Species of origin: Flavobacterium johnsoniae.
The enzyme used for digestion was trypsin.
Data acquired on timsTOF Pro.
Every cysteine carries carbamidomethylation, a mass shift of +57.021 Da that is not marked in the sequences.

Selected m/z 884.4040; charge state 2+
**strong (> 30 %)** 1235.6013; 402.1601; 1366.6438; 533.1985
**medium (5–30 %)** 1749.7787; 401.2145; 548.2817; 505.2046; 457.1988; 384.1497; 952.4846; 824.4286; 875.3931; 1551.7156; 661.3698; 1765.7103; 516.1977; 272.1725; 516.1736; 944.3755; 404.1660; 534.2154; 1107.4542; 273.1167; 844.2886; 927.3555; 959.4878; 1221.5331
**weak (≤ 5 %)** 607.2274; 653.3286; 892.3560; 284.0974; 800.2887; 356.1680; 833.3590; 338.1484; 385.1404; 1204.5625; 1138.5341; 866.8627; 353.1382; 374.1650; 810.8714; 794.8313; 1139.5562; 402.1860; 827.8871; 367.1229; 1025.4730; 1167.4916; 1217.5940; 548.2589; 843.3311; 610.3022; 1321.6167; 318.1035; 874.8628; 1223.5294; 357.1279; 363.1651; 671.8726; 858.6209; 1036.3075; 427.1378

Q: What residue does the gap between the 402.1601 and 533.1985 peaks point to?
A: The gap comes to 131.0384. The residue that fits is methionine (M), residue mass 131.0405.

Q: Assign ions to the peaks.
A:
- y2, 272.1725
- y3, 401.2145
- y4, 548.2817
- y5, 661.3698
- y6, 824.4286
- y7, 952.4846
- y9, 1138.5341
- y10, 1235.6013
- y11, 1366.6438
- b3, 273.1167
- b4, 402.1601
- b5, 533.1985
- b9, 944.3755
- b10, 1107.4542
- y10-H2O, 1217.5940
- b4-H2O, 384.1497
- b4-NH3, 385.1404
- b5-NH3, 516.1736
- b9-NH3, 927.3555
- a4, 374.1650
- a5, 505.2046
- precursor-H2O 2+, 875.3931
- internal AQY, 363.1651

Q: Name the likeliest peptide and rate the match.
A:
* NTGEMPDAQYLFEPR: 99%

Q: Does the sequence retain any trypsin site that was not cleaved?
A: None.

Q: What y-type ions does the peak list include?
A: y2, y3, y4, y5, y6, y7, y9, y10 and y11.